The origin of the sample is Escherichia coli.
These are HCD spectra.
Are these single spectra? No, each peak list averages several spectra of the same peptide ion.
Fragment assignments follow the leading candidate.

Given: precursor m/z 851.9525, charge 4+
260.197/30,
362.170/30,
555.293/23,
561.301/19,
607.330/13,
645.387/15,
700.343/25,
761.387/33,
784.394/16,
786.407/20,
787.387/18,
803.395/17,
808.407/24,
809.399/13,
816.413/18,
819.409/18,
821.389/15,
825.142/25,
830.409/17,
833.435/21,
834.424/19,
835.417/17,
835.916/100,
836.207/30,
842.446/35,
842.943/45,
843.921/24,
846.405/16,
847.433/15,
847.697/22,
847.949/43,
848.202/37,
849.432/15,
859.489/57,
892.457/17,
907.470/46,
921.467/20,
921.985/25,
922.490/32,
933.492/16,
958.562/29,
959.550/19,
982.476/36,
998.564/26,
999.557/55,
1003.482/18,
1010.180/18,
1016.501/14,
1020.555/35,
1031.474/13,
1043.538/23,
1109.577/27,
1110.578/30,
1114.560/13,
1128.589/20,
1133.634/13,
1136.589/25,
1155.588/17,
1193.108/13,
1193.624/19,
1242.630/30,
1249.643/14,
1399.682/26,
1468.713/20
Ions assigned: 260.197 y2, 645.387 y6, 859.489 y8, 958.562 y9, 921.985 y17²⁺, 1043.538 y19²⁺, 1136.589 y21²⁺, 1193.108 y22²⁺, 1249.643 y23²⁺, 833.435 y23³⁺, 933.492 y27³⁺, 607.330 b5, 808.407 b8, 907.470 b9, 1020.555 b10, 1133.634 b11, 1155.588 b22²⁺, 816.413 b23³⁺, 849.432 b24³⁺, 982.476 b28³⁺, 842.446 y8-NH3, 847.433 parent-H2O⁴⁺, 847.697 parent-NH3⁴⁺, 809.399 b8 M+1, 847.949 parent-NH3⁴⁺ M+1, 848.202 parent-NH3⁴⁺ M+2, 922.490 y17²⁺ M+1, 959.550 y9 M+1, 1193.624 y22²⁺ M+1
Peptide candidates: {"KFM(ox)ALGSGVIIDADKGYVVTNNHVVDNATVIK": "fairly high, 90%"}
PTMs: oxidation on M3 | Formula: C151H246N40O47S | Explained intensity: 45% | Bond coverage: 13 of 31 | Protein's organism: Escherichia coli | Stretches of unproven order: K1-L5, G6-G8, D12-A13, D14-K15, G16-N22, V25-D26, N27-A28, T29-V30, I31-K32